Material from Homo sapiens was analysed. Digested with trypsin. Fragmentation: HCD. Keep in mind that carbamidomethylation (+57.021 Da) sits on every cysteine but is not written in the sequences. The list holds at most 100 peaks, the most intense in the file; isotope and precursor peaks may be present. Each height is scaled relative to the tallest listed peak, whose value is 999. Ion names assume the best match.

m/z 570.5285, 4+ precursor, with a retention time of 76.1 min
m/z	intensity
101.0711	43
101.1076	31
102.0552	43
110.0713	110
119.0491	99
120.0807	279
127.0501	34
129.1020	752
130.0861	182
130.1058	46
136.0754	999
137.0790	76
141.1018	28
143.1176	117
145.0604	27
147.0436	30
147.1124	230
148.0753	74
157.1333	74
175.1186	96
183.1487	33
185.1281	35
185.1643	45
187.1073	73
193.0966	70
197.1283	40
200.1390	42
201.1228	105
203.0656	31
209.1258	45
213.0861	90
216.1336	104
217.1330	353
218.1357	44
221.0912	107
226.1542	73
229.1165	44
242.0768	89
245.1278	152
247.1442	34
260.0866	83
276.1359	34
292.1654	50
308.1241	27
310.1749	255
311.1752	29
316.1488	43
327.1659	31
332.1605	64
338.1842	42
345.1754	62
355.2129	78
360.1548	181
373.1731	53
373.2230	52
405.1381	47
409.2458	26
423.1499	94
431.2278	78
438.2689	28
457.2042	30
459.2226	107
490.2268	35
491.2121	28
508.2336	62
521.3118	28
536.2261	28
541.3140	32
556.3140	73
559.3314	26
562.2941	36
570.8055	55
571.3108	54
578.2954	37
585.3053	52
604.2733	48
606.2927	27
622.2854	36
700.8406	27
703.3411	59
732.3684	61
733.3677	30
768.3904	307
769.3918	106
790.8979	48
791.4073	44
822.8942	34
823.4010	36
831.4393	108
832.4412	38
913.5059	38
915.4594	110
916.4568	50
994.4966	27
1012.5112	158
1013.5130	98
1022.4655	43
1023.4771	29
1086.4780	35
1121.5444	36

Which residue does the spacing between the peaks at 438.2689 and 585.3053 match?
For a gap of 147.0364, the match is methionine (M) with oxidation, with residue mass 147.0354.

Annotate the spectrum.
| m/z | ion |
|---|---|
| 147.1124 | y1 +K |
| 310.1749 | y2 +Y |
| 438.2689 | y3 +K |
| 585.3053 | y4 +M(+15.99) |
| 1086.4780 | y8 |
| 700.8406 | y11^2 +SKV |
| 822.8942 | y13^2 +PF |
| 221.0912 | b2 +YG |
| 308.1241 | b3 +S |
| 423.1499 | b4 +D |
| 536.2261 | b5 +I |
| 129.1020 | y1-18 |
| 130.0861 | y1-17 |
| 292.1654 | y2-18 |
| 1121.5444 | y9-64 |
| 790.8979 | y13-64^2 |
| 405.1381 | b4-18 |
| 193.0966 | a2 |
| 242.0768 | GSD-18 internal |
| 260.0866 | GSD internal |
| 316.1488 | SDI internal |
| 332.1605 | PFS internal |
| 373.1731 | GSDI internal |
| 431.2278 | VPFS internal |
| 101.0711 | immonium Q |
| 101.1076 | immonium K |
| 102.0552 | immonium E |
| 120.0807 | immonium F |
| 136.0754 | immonium Y |
| 130.1058 | y1-18 isotope |
| 137.0790 | immonium Y isotope |
| 311.1752 | y2 isotope |
| 823.4010 | y13^2 isotope |

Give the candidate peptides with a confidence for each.
1. YGSDIVPFSKVDEEQM(+15.99)KYK, probability 99%

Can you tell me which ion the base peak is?
You are looking at immonium Y at m/z 136.0754, which corresponds to the immonium ion of tyrosine.

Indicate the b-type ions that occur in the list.
b2, b3, b4 and b5.

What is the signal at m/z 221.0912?
The peak at m/z 221.0912 is the ion b2, which here means the first 2 residues (YG), charge 1+.

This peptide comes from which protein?
X-ray repair cross-complementing protein 5 (XRCC5, P13010), residues 316 to 334.